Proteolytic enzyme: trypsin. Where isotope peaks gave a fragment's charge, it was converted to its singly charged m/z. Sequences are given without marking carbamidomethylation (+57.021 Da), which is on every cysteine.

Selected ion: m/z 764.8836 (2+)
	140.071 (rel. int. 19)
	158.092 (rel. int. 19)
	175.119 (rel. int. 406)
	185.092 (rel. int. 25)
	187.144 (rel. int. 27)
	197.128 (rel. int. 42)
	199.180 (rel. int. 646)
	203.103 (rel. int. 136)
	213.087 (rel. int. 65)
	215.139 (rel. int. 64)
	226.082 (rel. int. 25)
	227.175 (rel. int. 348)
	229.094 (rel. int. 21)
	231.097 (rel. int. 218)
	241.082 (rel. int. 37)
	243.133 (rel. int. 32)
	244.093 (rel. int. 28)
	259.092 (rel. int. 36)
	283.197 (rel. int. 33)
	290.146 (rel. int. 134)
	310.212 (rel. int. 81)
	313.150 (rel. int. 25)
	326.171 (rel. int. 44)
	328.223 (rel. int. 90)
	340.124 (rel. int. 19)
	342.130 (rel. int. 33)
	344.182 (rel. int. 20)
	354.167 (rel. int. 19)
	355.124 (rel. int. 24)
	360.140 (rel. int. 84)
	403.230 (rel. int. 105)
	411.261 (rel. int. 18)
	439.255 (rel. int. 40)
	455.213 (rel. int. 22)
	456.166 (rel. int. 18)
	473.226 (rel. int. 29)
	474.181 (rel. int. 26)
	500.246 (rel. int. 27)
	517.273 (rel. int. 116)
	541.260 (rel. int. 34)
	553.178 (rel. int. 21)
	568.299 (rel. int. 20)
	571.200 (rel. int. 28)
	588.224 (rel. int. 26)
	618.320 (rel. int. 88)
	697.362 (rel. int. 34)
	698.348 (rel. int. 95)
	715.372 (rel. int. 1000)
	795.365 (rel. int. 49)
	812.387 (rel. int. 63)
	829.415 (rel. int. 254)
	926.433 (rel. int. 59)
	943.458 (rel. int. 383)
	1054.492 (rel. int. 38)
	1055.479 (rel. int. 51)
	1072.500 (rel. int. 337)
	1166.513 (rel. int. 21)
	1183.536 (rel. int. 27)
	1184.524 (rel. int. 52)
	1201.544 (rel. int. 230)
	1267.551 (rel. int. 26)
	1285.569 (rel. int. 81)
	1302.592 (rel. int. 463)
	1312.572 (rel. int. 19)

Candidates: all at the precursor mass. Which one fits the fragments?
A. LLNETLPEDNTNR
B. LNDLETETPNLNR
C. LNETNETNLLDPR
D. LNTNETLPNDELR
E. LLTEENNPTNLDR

The answer is E.

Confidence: 99%
Fragment matches: 158.092 [y1-NH3] | 175.119 [y1] | 187.144 [int. LT-CO] | 197.128 [int. LT-H2O] | 199.180 [a2] | 203.103 [int. TE-CO] | 213.087 [int. TE-H2O] | 215.139 [int. LT] | 226.082 [int. EN-H2O] | 227.175 [b2] | 229.094 [int. NN] | 231.097 [int. TE] | 241.082 [int. EE-H2O] | 244.093 [int. EN] | 259.092 [int. EE] | 290.146 [y2] | 310.212 [b3-H2O] | 313.150 [int. NPT] | 326.171 [int. LTE-H2O] | 328.223 [b3] | 342.130 [int. TEE-H2O] | 344.182 [int. LTE] | 360.140 [int. TEE] | 403.230 [y3] | 439.255 [b4-H2O] | 473.226 [int. LTEE] | 474.181 [int. TEEN] | 500.246 [y4-NH3] | 517.273 [y4] | 541.260 [int. PTNLD] | 568.299 [b5-H2O] | 618.320 [y5] | 697.362 [y6-H2O] | 698.348 [y6-NH3] | 715.372 [y6] | 812.387 [y7-NH3] | 829.415 [y7] | 926.433 [y8-NH3] | 943.458 [y8] | 1054.492 [y9-H2O] | 1055.479 [y9-NH3] | 1072.500 [y9] | 1183.536 [y10-H2O] | 1184.524 [y10-NH3] | 1201.544 [y10] | 1285.569 [y11-NH3] | 1302.592 [y11]